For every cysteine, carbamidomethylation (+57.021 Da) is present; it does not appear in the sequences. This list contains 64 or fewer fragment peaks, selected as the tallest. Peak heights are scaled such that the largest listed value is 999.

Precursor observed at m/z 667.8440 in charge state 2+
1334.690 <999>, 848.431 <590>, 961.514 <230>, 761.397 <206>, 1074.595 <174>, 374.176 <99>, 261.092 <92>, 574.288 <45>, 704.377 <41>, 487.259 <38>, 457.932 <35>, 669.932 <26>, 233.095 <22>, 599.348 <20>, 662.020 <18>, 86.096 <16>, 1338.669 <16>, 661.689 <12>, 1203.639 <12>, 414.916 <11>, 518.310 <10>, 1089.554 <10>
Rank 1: MELLSGGEMLVR (confidence 85%); else MELLSGGEMIVR (confidence 15%)
I/L variants: identical fragment masses.
Formula: C56H99N15O18S2
Calculated monoisotopic mass: 1333.6734 Da
Precursor error: +0.0 ppm
Cleavages seen: 7 of 11
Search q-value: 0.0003
Measured neutral mass: 1333.673 Da
Order not fixed by the main ion series: G7-E8, M9-R12
Identified fragments for the leading candidate: 86.096 -> imm L/I, 233.095 -> a2, 261.092 -> b2, 374.176 -> b3, 487.259 -> b4, 518.310 -> y4, 574.288 -> b5, 704.377 -> y6, 761.397 -> y7, 848.431 -> y8, 961.514 -> y9, 1074.595 -> y10, 1203.639 -> y11

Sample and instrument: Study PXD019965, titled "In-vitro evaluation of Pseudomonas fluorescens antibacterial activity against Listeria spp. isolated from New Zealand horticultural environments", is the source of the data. In terms of species, the sample is from Pseudomonas fluorescens. Experimental condition: material: cells; medium: BHI broth; time: 24 h growth; extract: whole-cell lysate, tryptic digest. Protease: trypsin. Instrument for these spectra: TripleTOF 6600.